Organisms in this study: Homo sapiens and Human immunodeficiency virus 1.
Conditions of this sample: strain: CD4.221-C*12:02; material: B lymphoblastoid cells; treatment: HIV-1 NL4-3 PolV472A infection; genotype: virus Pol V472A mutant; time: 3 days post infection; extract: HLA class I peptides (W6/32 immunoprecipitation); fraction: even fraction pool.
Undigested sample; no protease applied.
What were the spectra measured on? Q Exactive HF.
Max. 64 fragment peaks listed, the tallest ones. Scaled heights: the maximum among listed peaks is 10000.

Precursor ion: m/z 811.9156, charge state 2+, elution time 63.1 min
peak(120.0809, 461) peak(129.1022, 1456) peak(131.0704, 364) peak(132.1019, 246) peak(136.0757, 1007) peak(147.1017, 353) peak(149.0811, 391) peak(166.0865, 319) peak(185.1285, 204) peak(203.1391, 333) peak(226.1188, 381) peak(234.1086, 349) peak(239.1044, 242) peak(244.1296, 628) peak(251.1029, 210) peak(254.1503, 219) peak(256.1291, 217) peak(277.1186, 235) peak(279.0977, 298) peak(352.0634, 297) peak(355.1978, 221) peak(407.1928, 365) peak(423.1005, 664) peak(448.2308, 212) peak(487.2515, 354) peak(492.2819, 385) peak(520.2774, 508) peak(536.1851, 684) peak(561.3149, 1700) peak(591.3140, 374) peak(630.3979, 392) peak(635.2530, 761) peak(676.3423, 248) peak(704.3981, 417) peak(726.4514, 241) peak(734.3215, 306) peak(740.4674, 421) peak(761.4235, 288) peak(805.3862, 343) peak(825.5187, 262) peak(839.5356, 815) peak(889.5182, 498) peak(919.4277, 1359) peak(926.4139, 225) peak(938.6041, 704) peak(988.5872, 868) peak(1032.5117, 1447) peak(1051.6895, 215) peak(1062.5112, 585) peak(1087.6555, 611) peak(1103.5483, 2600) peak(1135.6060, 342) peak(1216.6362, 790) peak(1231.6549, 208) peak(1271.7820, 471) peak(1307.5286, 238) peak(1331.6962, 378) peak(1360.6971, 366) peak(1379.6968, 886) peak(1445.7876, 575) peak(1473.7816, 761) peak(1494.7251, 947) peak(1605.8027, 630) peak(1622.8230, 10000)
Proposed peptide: KDYIALNEDLRSW 50% / KDYLALNEDLRSW 50%
Identified fragments (first sequence): imm. Y 136.0757; b2-H2O 226.1188; b2 244.1296; b3 407.1928; y3 448.2308; a4 492.2819; b4 520.2774; y4 561.3149; b5 591.3140; y5 676.3423; b6 704.3981; y6 805.3862; y7 919.4277; y8 1032.5117; b9 1062.5112; y9 1103.5483; y10 1216.6362; b11 1331.6962; y11 1379.6968; y12 1494.7251; parent 1622.8230